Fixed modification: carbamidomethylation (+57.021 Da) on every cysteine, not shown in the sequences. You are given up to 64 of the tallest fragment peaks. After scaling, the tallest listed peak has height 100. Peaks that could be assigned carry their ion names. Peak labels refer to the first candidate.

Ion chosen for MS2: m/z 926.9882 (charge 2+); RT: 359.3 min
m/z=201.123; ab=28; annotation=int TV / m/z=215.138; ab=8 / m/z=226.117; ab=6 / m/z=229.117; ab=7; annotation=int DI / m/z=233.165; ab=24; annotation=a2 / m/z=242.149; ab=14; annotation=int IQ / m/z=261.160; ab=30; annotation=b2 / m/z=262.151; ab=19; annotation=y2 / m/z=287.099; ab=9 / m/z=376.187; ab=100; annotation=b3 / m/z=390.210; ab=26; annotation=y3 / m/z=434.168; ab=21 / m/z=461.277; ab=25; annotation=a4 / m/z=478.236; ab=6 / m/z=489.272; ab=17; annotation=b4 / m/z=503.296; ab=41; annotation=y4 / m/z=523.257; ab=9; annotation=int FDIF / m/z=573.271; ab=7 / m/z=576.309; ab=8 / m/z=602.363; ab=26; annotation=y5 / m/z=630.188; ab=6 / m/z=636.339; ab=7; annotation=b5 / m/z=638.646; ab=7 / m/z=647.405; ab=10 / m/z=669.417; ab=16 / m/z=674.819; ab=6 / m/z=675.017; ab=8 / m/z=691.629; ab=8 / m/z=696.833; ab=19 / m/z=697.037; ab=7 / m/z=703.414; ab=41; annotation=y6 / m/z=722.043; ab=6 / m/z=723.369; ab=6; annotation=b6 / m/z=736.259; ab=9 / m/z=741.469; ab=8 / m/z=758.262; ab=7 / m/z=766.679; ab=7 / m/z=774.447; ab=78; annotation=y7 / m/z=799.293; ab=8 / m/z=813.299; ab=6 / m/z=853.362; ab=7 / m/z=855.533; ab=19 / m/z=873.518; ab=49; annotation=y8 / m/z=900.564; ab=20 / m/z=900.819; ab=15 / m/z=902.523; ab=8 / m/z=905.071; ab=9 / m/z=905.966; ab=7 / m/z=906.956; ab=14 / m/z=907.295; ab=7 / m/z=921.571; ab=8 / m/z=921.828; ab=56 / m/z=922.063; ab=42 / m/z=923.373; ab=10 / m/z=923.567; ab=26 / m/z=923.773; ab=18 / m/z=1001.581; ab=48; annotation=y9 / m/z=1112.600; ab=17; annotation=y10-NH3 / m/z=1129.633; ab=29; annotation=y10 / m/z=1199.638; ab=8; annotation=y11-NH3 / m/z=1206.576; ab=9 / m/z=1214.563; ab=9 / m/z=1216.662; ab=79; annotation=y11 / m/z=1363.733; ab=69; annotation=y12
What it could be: {"LFDIFSQQVATVIQSR with an M+1 precursor": "90%"}
Molecular formula: C84H134N22O25
Protein's organism: Homo sapiens
Stretches of unproven order: L1-F2, S15-R16

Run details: The sample comes from Homo sapiens. Experimental condition: material: cell lysate tryptic digest; method: 1D RP UHPLC-MS/MS, 480 min gradient. The proteins underwent trypsin digestion. Fragmented by HCD.